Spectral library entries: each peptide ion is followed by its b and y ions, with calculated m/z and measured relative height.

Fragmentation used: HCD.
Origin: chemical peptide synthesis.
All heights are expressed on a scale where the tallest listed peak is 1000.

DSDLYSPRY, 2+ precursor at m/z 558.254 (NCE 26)
182.081,27 (y1)
203.066,100 (b2)
318.093,557 (b3)
338.182,7 (y2)
343.169,8 (y5^2)
399.711,8 (y6^2)
431.177,167 (b4)
435.235,158 (y3)
457.224,6 (y7^2)
467.717,4 (b8^2)
500.740,3 (y8^2)
522.267,641 (y4)
594.241,44 (b5)
681.273,13 (b6)
685.330,1000 (y5)
798.414,196 (y6)
913.441,173 (y7)
934.427,11 (b8)
1000.473,3 (y8)

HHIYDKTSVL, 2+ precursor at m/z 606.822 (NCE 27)
231.170,83 (y2)
275.125,889 (b2)
388.209,265 (b3)
448.225,148 (b7^2)
491.741,218 (b8^2)
538.293,1000 (y9^2)
541.275,485 (b9^2)
547.345,70 (y5)
551.273,99 (b4)
662.372,81 (y6)
666.299,168 (b5)
794.394,146 (b6)
825.435,395 (y7)
938.519,657 (y8)
1075.578,156 (y9)

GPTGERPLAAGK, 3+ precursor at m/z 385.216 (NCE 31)
147.113,320 (y1)
155.081,366 (b2)
173.608,3 (y4^2)
204.134,588 (y2)
256.129,48 (b3)
275.171,261 (y3)
278.676,19 (y6^2)
299.651,2 (b6^2)
346.208,151 (y4)
356.727,76 (y7^2)
404.719,5 (b8^2)
421.248,79 (y8^2)
440.238,7 (b9^2)
449.759,692 (y9^2)
459.293,28 (y5)
475.756,10 (b10^2)
500.283,1000 (y10^2)
504.267,3 (b11^2)
548.809,18 (y11^2)
556.345,115 (y6)
598.294,7 (b6)
712.446,19 (y7)
808.431,10 (b8)
841.489,13 (y8)
879.468,3 (b9)
898.510,29 (y9)
950.505,3 (b10)
999.558,4 (y10)

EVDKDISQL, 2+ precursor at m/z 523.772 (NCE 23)
132.102,1000 (y1)
229.118,397 (b2)
260.160,485 (y2)
344.145,10 (b3)
347.193,557 (y3)
394.195,68 (b7^2)
409.716,12 (y7^2)
458.225,192 (b8^2)
459.251,27 (y8^2)
460.277,38 (y4)
472.240,109 (b4)
575.304,43 (y5)
587.267,78 (b5)
700.351,417 (b6)
703.398,117 (y6)
787.383,429 (b7)
818.425,962 (y7)
915.442,508 (b8)
917.494,36 (y8)

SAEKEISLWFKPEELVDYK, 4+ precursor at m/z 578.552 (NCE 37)
147.113,337 (y1)
159.076,327 (b2)
288.119,89 (b3)
310.176,1000 (y2)
373.190,14 (b7^2)
416.214,109 (b4)
423.224,42 (y10^3)
425.203,293 (y3)
496.750,152 (y8^2)
522.772,22 (b9^2)
524.271,219 (y4)
545.257,370 (b5)
560.798,140 (y9^2)
634.332,54 (y10^2)
637.356,142 (y5)
658.341,195 (b6)
660.353,28 (b11^2)
675.363,13 (y16^3)
718.377,28 (y17^3)
727.372,318 (y11^2)
745.373,270 (b7)
766.398,117 (y6)
783.914,16 (y12^2)
827.430,25 (y13^2)
858.457,93 (b8)
895.441,82 (y7)
948.493,13 (y15^2)
992.494,1000 (y8)
1044.536,17 (b9)
1120.589,111 (y9)
1191.604,13 (b10)
1267.657,62 (y10)

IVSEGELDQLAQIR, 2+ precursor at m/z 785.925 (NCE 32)
175.119,171 (y1)
213.160,414 (b2)
288.203,153 (y2)
300.192,117 (b3)
416.262,223 (y3)
478.780,3 (y8^2)
486.256,16 (b5)
487.299,408 (y4)
571.812,3 (y10^2)
600.383,249 (y5)
615.298,49 (b6)
679.849,13 (y12^2)
728.441,510 (y6)
843.468,651 (y7)
956.552,542 (y8)
971.468,13 (b9)
1084.552,5 (b10)
1085.595,187 (y9)
1142.616,663 (y10)
1271.659,208 (y11)
1358.691,1000 (y12)
1457.759,47 (y13)

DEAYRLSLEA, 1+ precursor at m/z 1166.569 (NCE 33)
219.098,21 (y2)
245.077,261 (b2)
316.114,543 (b3)
332.182,26 (y3)
419.214,13 (y4)
479.177,156 (b4)
532.298,27 (y5)
635.278,385 (b5)
748.362,70 (b6)
835.394,61 (b7)
851.462,114 (y7)
922.499,534 (y8)
948.479,57 (b8)
1051.542,1000 (y9)
1077.521,331 (b9)

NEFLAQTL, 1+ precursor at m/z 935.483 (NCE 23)
244.093,192 (b2)
361.208,294 (y3)
391.161,1000 (b3)
432.245,186 (y4)
504.245,932 (b4)
545.329,198 (y5)
575.282,918 (b5)
692.398,179 (y6)
703.341,860 (b6)
804.389,984 (b7)